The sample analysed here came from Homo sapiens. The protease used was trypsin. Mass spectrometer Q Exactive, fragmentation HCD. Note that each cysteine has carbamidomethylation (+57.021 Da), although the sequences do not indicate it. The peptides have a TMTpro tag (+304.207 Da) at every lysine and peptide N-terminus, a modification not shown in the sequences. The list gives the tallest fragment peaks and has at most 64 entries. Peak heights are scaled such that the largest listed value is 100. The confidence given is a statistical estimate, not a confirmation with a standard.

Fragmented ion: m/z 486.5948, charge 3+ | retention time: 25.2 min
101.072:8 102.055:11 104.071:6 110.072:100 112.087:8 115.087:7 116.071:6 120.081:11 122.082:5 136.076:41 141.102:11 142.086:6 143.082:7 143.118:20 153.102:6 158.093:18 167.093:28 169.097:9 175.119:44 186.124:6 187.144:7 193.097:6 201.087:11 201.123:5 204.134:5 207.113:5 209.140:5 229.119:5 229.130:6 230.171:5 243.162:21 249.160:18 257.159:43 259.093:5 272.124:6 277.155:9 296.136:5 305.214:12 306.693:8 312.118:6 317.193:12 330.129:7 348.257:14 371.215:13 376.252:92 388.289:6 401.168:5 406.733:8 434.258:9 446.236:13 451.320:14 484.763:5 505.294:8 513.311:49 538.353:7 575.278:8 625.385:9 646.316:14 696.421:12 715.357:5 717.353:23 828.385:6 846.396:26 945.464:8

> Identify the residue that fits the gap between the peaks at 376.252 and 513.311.
Gap 137.059: histidine (H), residue mass 137.059.

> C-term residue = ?
Arginine [R].

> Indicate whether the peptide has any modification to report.
No.

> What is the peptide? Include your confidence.
AHVEAAEEAAR (99%)

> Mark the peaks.
175.119 y1, 317.193 y3, 446.236 y4, 575.278 y5, 646.316 y6, 717.353 y7, 846.396 y8, 945.464 y9, 376.252 b1, 513.311 b2, 257.159 b2^2+, 306.693 b3^2+, 371.215 b4^2+, 406.733 b5^2+, 158.093 y1-NH3, 229.130 y2-NH3, 828.385 y8-H2O, 348.257 a1, 115.087 int. AA-CO, 143.082 int. AA, 201.087 int. EA, 201.123 int. VE-CO, 229.119 int. VE, 259.093 int. EE, 272.124 int. EAA, 312.118 int. AEE-H2O, 330.129 int. AEE, 401.168 int. EAAE, 102.055 immonium E, 110.072 immonium H, 112.087 immonium R-NH3, 305.214 whole tag

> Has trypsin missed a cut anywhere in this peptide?
Missed sites: 0.

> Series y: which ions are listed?
y1, y3, y4, y5, y6, y7, y8 and y9.

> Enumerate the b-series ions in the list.
b1, b2, b3, b4 and b5.

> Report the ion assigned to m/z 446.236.
The ion y4 gives the peak at m/z 446.236; it corresponds to the last 4 residues (EAAR), charge 1+.